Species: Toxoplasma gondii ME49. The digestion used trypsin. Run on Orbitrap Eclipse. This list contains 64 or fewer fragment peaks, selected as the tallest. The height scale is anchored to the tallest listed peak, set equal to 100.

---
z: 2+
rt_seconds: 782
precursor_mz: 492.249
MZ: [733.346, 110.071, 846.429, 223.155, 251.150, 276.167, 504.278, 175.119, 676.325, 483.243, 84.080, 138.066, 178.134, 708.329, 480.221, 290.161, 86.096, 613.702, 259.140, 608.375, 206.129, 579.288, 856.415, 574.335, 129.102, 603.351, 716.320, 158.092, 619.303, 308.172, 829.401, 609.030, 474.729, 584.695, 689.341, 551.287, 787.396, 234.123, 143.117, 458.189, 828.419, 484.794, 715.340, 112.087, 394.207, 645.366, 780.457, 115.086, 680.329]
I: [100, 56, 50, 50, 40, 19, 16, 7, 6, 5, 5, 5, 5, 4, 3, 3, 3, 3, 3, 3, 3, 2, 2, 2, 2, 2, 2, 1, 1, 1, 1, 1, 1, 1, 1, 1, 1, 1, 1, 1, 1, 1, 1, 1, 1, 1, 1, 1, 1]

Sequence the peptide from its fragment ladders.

With a charge of 2+, the precursor at m/z 492.249 amounts to 982.483 Da as a neutral molecule.

y series, reading in from the C-terminus, initial value water plus a proton (19.018):
y1 175.119: +156.101 = R
y2 276.167: +101.048 = T
y4 504.278: +228.111 = a gap consistent with D + L/I, or E + V, or M + P
y5 619.303: +115.025 = D
y6 676.325: +57.022 = G
y7 733.346: +57.021 = G
y8 846.429: +113.083 = L/I
Spacing between the final y ion and MH+: 137.06 = H

b-ion ladder, read starting at the N-terminus, from a single proton (1.007):
b2 251.150: +250.143 = a gap consistent with H + L/I
b3 308.172: +57.022 = G
b5 480.221: +172.049 = a gap consistent with D + G
b6 579.288: +99.067 = V
b7 708.329: +129.041 = E
Step from the final b ion to the whole peptide (MH+ - H2O): 257.15 = a gap consistent with E + K, or R + T

This spectrum was matched to HLGGDVETR, which has a computed mass of 982.483 Da. The steps do not tell L from I, so the letters chosen there are not shown by the ladders.

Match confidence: confident, 99%
Ion assignments: L/I immonium 86.096, H immonium 110.071, R-NH3 immonium 112.087, y1-NH3 158.092, y1 175.119, a2 223.155, b2 251.150, y2-NH3 259.140, y2 276.167, b3-H2O 290.161, b3 308.172, b5 480.221, precursor-H2O^2+ 483.243, y4 504.278, b6 579.288, y5 619.303, y6 676.325, b7 708.329, y7-H2O 715.340, y7-NH3 716.320, y7 733.346, y8-H2O 828.419, y8-NH3 829.401, y8 846.429